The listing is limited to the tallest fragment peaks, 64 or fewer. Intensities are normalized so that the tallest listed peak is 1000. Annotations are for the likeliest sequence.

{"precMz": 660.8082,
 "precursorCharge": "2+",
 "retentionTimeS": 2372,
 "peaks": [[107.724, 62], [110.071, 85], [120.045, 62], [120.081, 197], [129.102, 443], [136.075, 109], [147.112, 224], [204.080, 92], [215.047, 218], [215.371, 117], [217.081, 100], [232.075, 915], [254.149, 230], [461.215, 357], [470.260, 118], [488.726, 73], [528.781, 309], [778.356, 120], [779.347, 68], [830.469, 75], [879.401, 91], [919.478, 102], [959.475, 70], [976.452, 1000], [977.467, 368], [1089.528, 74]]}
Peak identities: 147.112 is y1 +K; 461.215 is y4 +PC(cam)G; 778.356 is y7 +GPY; 879.401 is y8 +T; 976.452 is y9 +P; 488.726 is y9 2+; 1089.528 is y10 +I; 232.075 is b2 +AC(cam); 129.102 is y1-H2O; 204.080 is a2; 136.075 is immonium Y
Matches:
#1 AC(cam)IPTGPYPC(cam)GK (confident)
Modified residues: carbamidomethylation on C2 and carbamidomethylation on C10
Formula: C57H89N15O17S2
Mass error: +1.2 ppm
Share of listed intensity explained: 62%
Backbone bonds with an ion: 6 of 11
Residues whose order the peaks leave open: A1-C2, G6-Y8, P9-G11

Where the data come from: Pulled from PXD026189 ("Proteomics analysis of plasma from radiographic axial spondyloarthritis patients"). The sample was sourced from Homo sapiens. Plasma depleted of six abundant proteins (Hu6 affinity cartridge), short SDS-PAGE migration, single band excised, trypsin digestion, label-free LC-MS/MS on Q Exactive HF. Sample details: material: depleted plasma; treatment: adalimumab; clinical group: axial spondyloarthritis, responder. Proteins were cut into peptides with trypsin. Acquisition was done on Q Exactive HF.